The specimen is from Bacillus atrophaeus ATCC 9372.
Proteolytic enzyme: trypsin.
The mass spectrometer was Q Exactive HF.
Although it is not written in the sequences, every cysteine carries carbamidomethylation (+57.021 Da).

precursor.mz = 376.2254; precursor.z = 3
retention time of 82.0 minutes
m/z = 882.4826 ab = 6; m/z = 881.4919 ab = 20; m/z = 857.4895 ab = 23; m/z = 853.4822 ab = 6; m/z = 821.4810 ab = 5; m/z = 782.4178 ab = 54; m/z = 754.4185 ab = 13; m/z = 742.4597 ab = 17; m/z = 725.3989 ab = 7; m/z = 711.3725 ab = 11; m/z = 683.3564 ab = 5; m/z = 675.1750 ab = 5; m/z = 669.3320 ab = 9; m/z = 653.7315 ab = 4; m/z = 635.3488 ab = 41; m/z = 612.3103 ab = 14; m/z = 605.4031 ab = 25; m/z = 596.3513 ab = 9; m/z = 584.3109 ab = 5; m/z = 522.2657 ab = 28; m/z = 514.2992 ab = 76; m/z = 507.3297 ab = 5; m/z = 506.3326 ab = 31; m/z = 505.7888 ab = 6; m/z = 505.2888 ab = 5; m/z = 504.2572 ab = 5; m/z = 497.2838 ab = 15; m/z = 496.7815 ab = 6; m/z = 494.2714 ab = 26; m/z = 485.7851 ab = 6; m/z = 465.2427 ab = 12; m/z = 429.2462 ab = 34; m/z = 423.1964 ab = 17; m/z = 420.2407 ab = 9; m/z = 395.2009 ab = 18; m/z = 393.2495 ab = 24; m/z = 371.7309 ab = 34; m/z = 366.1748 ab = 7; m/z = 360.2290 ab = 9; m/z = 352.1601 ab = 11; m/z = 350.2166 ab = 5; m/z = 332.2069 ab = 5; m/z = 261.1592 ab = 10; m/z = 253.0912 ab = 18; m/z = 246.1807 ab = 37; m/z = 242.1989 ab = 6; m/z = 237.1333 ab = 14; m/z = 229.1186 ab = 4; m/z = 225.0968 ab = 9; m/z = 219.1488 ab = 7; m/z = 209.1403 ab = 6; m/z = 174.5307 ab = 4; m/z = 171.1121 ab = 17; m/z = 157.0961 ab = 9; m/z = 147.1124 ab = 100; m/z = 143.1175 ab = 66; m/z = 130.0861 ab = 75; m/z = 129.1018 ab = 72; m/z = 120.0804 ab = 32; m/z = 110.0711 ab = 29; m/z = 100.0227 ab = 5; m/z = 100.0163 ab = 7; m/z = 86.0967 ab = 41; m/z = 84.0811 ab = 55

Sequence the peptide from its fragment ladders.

Precursor at m/z 376.2254 and 3+, hence neutral mass 1125.654 Da.

y ladder as read from the C-terminus, with water plus a proton (19.018) as the base:
y1 147.1124: +128.0946 = K
y2 246.1807: +99.0683 = V
y3 393.2495: +147.0688 = F
y4 506.3326: +113.0831 = L/I
y5 605.4031: +99.0705 = V
y6 742.4597: +137.0566 = H
y7 857.4895: +115.0298 = D
Subtracting the last y ion from MH+: 269.17 = a gap consistent with L/I + R

b series, reading in from the N-terminus, initial value a proton (1.007):
b? 157.0961: +156.0888 = a gap consistent with R, or G + V
b? 522.2657: +365.1696 = an unresolved gap
b? 881.4919: +359.2262 = an unresolved gap
From the final b ion to the whole peptide (MH+ minus water): 227.16 = a gap consistent with K + V

The complement of y 857.4895 lies 113.08 from b 157.0961: L/I

Partial sequence: <156.0888>LDHVLFVK. I and L are not distinguished.

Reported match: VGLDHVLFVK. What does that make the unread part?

156.0888: VG, 156.090 by calculation
Its calculated mass is 1125.655 Da, and the precursor gives 1125.654.

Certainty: 99%
Peaks accounted for: y1 (147.1124); y2 (246.1807); y3 (393.2495); y4 (506.3326); y5 (605.4031); y6 (742.4597); y6²⁺ (371.7309); y7 (857.4895); y7²⁺ (429.2462); y8²⁺ (485.7851); y9²⁺ (514.2992); b2 (157.0961); b5 (522.2657); b8 (881.4919); y1-NH3 (130.0861); y7-H2O²⁺ (420.2407); y9-H2O²⁺ (505.2888); y9-NH3²⁺ (505.7888); b5-H2O (504.2572); a2 (129.1018); a5 (494.2714); int GL-CO (143.1175); int GL (171.1121); int HV-CO (209.1403); int DH-CO (225.0968); int LD (229.1186); int HV (237.1333); int DH (253.0912); int LF (261.1592); int HVL (350.2166); int DHV (352.1601); int VLF (360.2290); int LDH (366.1748); int GLDH (423.1964); int LDHV (465.2427); int HVLF (497.2838); imm K-NH3 (84.0811); imm L/I (86.0967); imm H (110.0711); imm F (120.0804)